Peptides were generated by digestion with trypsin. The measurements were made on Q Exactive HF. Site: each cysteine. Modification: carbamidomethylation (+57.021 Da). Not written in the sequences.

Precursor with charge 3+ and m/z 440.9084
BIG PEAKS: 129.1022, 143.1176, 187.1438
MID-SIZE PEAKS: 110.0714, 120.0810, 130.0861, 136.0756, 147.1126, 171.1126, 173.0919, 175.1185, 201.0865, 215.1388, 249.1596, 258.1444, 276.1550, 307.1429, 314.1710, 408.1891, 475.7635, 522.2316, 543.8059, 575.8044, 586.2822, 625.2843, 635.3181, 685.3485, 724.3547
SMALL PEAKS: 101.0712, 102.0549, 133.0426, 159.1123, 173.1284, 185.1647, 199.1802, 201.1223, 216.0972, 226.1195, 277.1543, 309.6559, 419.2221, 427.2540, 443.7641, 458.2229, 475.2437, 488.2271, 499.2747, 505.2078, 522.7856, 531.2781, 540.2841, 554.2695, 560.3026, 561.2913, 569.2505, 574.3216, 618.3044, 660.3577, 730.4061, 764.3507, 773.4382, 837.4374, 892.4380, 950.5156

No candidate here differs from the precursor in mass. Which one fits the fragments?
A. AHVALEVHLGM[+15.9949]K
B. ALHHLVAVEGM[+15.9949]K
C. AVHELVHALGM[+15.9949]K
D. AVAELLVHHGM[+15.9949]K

D fits best. Matching the b and y ions to the spectrum gives 1 for A, 1 for B, 3 for C and 11 for D.

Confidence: 0.99
Peak annotations:
  102.0549 imm. E
  110.0714 imm. H
  129.1022 y1-H2O
  130.0861 y1-NH3
  143.1176 a2
  147.1126 y1
  171.1126 b2
  314.1710 AEL internal
  419.2221 y7 2+
  427.2540 AELL internal
  443.7641 y8-CH4SO 2+
  475.7635 y8 2+
  488.2271 y4
  531.2781 y9-H2O 2+
  540.2841 y9 2+
  543.8059 y10-CH4SO 2+
  561.2913 y5-CH4SO
  575.8044 y10 2+
  625.2843 y5
  660.3577 y6-CH4SO
  724.3547 y6
  773.4382 y7-CH4SO
  837.4374 y7
  950.5156 y8
Likely co-fragmented peptide: DKVDQVINTCK [z=3] - y2 307.1429, y3 408.1891, b4 458.2229, y4 522.2316, b5 586.2822, y5 635.3181, b6 685.3485